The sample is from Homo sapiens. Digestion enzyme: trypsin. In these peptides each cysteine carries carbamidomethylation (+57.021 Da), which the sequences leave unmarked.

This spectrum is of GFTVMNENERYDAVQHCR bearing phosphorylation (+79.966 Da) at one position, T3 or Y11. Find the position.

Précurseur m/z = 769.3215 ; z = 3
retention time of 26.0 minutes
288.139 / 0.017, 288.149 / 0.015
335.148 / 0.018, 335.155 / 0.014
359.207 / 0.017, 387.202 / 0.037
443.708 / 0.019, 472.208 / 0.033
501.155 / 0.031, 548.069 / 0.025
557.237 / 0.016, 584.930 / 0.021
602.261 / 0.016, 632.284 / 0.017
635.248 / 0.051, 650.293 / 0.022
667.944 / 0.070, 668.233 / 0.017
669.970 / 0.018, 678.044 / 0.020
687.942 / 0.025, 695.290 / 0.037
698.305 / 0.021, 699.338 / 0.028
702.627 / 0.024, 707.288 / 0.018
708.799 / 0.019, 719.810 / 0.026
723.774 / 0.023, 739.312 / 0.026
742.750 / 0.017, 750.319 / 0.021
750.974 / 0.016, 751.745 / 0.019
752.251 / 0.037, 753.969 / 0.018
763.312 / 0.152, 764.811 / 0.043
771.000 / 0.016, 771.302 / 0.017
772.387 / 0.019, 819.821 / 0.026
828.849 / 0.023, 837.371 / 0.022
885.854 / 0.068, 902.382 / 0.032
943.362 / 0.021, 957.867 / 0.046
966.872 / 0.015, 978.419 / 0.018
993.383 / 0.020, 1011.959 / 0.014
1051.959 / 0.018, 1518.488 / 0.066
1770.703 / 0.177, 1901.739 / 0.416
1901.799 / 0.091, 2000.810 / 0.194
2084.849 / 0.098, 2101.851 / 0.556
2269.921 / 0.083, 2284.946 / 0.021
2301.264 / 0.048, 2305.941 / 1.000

The modification lies on Y11, hence GFTVMNENERY(+79.97)DAVQHCR. y13 at 1770.703, y14 at 1901.739 and y15 at 2000.810: consistent with Y11, not with T3.

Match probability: 0.99
Fragment assignments: 335.15 is y2, 387.20 is b4-H2O, 472.21 is y3, 632.28 is b6-H2O, 650.29 is b6, 699.34 is y5, 707.29 is y10 2+, 763.31 is prec-H2O 3+, 819.82 is y12-H2O 2+, 885.85 is y13 2+, 1770.70 is y13, 1901.74 is y14, 2000.81 is y15, 2084.85 is y16-NH3, 2101.85 is y16, 2305.94 is prec